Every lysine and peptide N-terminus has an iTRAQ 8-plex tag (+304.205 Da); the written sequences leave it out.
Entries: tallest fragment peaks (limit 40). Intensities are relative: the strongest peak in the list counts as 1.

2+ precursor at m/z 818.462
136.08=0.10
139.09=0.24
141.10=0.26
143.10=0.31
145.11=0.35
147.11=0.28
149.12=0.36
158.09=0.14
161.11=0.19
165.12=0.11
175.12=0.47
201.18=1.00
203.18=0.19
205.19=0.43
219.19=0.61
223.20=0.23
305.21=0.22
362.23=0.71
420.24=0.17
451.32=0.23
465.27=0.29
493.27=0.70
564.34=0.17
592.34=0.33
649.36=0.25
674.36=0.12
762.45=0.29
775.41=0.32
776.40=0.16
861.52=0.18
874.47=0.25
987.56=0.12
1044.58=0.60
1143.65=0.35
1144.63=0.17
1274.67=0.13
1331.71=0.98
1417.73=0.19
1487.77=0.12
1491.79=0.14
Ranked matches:
1) GMVGLVTGGASGLGR - 99%
Modified residues: only the fixed ones
Monoisotopic mass: 1634.9081 Da
Explained intensity: 45%
Bonds covered: 8 of 14
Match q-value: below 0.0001
Observed mass: 1634.909 Da
Order taken from the database: G8-G14
Annotation:
362.23  b1
493.27  b2
1044.58  y12
175.12  y1
1143.65  y13
592.34  b3
775.41  y9
465.27  a2
762.45  b5
649.36  b4
874.47  y10
305.21  cleaved tag
861.52  b6
564.34  a3
158.09  y1-NH3
1274.67  y14
674.36  y8
987.56  y11

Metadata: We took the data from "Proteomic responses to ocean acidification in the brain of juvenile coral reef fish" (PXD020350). The analysed material came from Acanthochromis polyacanthus. The sample: material: whole brain; time: juvenile, 5 weeks old; extract: protein, tryptic peptides, SCX fractionated; mixed channels: control and elevated CO2 (short-term, long-term, inter-generational) for sensitive and tolerant parental phenotypes. Proteins were proteolysed with trypsin. These spectra were measured on Q Exactive HF.